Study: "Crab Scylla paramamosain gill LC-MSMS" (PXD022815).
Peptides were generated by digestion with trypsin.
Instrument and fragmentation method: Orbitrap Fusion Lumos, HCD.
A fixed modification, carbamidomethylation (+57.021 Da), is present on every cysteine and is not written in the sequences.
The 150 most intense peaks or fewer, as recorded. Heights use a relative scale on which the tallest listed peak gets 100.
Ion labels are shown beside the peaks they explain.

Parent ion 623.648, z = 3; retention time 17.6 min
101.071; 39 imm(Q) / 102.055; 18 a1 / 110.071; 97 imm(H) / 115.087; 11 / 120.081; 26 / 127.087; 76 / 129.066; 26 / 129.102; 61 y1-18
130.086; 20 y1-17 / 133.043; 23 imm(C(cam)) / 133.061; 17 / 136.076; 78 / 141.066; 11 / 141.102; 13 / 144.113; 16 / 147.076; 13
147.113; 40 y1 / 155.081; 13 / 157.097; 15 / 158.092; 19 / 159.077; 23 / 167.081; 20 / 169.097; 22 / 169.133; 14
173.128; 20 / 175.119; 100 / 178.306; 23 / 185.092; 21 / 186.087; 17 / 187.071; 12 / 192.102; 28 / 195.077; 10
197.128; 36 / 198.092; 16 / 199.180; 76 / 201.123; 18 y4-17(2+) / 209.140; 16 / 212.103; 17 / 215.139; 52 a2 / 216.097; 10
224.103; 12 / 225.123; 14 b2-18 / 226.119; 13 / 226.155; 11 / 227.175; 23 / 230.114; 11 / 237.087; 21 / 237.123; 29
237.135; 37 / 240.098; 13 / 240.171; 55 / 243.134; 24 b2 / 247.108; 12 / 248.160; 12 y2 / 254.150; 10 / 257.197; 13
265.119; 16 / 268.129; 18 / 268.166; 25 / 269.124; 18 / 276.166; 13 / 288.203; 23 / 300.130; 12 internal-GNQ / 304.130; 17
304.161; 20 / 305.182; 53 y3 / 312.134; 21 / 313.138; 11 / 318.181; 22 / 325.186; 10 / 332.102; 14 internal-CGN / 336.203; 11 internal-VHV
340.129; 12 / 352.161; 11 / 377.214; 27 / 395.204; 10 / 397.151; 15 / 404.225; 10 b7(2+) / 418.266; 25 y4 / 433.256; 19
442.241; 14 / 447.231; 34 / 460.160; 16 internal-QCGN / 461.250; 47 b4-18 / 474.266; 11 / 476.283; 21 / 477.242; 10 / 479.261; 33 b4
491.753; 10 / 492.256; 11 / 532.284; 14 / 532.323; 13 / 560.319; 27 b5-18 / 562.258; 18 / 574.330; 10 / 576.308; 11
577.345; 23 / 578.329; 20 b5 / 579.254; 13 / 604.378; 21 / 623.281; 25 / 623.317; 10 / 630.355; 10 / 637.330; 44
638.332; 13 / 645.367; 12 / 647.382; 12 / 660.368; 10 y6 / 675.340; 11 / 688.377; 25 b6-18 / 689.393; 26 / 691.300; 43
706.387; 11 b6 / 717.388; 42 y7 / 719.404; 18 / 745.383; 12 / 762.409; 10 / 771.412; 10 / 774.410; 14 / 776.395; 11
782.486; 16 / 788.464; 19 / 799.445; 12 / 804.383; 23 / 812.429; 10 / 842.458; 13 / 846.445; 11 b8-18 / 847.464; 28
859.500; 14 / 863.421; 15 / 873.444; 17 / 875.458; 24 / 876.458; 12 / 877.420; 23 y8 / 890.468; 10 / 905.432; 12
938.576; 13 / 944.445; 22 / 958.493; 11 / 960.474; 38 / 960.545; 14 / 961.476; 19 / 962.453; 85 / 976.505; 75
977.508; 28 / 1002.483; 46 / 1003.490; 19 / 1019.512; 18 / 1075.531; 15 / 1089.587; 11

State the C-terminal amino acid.
Lysine, K.

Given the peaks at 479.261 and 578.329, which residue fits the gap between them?
The two peaks differ by 99.068; this matches valine (V), residue mass 99.068.

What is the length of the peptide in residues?
Its length is 17 residues.

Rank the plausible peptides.
EIVHVQTGQCGNQIGTK
ID confidence: 99%

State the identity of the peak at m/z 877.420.
At m/z 877.420: y8, corresponding to the last 8 residues (CGNQIGTK), charge 1+.

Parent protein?
Tubulin beta chain (O3P69_020278, A0AAW0TKQ6), residues 3 to 19.

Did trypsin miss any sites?
Missed sites: 0.